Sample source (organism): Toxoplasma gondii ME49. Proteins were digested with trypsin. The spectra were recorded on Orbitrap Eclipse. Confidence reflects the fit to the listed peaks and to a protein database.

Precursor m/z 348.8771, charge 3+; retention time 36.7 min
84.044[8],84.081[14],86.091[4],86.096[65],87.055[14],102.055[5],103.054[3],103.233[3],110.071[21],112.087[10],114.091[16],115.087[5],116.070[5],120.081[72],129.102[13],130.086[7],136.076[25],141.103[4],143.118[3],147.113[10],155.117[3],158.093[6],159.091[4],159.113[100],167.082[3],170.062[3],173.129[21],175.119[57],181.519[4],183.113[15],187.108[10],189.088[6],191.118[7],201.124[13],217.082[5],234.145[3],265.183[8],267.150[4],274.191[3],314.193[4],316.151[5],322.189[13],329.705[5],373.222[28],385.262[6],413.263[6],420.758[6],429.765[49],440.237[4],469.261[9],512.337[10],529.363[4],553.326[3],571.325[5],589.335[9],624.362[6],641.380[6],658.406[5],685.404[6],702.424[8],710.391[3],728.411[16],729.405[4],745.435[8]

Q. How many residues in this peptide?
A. A total of 9 residues.

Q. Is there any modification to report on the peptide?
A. No, nothing to report.

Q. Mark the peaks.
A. 175.119 (y1+) | 529.363 (y4+) | 265.183 (y4++) | 658.406 (y5+) | 329.705 (y5++) | 745.435 (y6+) | 373.222 (y6++) | 429.765 (y7++) | 187.108 (b2+) | 158.093 (y1-NH3+) | 314.193 (y2-NH3+) | 413.263 (y3-NH3+) | 512.337 (y4-NH3+) | 641.380 (y5-NH3+) | 728.411 (y6-NH3+) | 420.758 (y7-H2O++) | 159.113 (a2+) | 173.129 (internal-LS-CO) | 183.113 (internal-LS-H2O) | 189.088 (internal-SE-CO) | 201.124 (internal-LS) | 217.082 (internal-SE) | 316.151 (internal-SEV) | 84.044 (Imm-E-H2O) | 86.096 (Imm-L/I) | 102.055 (Imm-E) | 112.087 (Imm-R-NH3)

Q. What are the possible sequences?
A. SVLSEVVRR (confidence 0.99)

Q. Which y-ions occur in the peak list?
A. y1, y4, y5, y6 and y7.